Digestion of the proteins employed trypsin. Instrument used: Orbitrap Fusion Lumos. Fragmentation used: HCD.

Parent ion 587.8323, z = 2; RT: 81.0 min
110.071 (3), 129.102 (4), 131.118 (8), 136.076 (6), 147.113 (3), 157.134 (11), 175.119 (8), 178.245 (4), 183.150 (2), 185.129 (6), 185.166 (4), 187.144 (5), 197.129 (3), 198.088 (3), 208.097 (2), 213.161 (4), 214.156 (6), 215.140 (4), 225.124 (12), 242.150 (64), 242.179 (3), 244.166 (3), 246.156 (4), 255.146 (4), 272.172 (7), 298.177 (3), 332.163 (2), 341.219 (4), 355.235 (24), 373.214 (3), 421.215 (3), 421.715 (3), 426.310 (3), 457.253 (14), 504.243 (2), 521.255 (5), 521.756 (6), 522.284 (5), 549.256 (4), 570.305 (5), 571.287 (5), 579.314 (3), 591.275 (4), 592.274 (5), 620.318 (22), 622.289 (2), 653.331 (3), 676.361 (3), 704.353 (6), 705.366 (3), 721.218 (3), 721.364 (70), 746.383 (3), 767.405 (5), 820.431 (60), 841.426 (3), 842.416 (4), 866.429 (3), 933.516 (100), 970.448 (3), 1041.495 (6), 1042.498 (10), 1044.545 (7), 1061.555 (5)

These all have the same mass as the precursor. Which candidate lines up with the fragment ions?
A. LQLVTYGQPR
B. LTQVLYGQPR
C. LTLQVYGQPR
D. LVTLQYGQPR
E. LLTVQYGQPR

Option A. Compare the matched b and y ions: 9 for A, 6 for B, 6 for C, 6 for D and 5 for E.

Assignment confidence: almost certain
Ion assignments: 136.08 is imm. Y, 175.12 is y1, 185.17 is int LV-28, 213.16 is int LV, 214.16 is a2, 225.12 is b2-17, 242.15 is b2, 255.15 is y2-17, 272.17 is y2, 341.22 is int QLV, 355.24 is b3, 457.25 is y4, 522.28 is y9-18(2+), 579.31 is precursor-17(2+), 620.32 is y5, 721.36 is y6, 820.43 is y7, 933.52 is y8, 1044.55 is y9-17